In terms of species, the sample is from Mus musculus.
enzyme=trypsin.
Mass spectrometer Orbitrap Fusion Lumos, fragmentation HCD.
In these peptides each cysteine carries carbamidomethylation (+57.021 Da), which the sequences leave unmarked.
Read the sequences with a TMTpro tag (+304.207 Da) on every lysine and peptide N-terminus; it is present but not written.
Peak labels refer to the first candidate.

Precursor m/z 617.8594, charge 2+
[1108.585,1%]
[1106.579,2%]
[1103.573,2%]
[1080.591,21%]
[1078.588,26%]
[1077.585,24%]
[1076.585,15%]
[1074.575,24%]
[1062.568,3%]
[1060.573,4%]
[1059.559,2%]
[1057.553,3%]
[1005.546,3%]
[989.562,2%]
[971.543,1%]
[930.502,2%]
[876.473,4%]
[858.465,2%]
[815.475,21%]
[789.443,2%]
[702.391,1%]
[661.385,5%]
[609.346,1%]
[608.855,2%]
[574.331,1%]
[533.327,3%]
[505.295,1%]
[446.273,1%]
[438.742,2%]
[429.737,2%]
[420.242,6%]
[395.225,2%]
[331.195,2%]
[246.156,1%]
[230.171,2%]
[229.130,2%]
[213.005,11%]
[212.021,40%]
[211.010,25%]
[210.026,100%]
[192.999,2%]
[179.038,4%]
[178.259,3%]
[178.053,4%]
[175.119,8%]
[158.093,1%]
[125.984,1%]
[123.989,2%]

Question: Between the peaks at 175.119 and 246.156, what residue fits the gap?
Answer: Gap 71.037: alanine (A), residue mass 71.037.

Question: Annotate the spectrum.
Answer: 175.119 y1 +R, 246.156 y2 +A, 446.273 y4 +SI, 574.331 y5 +Q, 702.391 y6 +Q, 815.475 y7 +L, 420.242 b1 +D, 533.327 b2 +L, 661.385 b3 +Q, 789.443 b4 +Q, 876.473 b5 +S, 989.562 b6 +I, 158.093 y1-17, 229.130 y2-17, 858.465 b5-18, 971.543 b6-18, 608.855 parent-18^2+, 609.346 parent-17^2+

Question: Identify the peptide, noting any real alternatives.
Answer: DLQQSIAR
P(correct): 0.99

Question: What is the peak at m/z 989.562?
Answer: What appears at m/z 989.562 is b6, namely the first 6 residues (DLQQSI), charge 1+.

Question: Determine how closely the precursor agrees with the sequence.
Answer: Theory gives m/z 617.8574; the error is then +3.3 ppm.

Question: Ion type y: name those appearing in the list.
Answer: y1, y2, y4, y5, y6 and y7.

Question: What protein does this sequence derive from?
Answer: Programmed cell death 6-interacting protein (Pdcd6ip, Q9WU78), residues 708 to 715.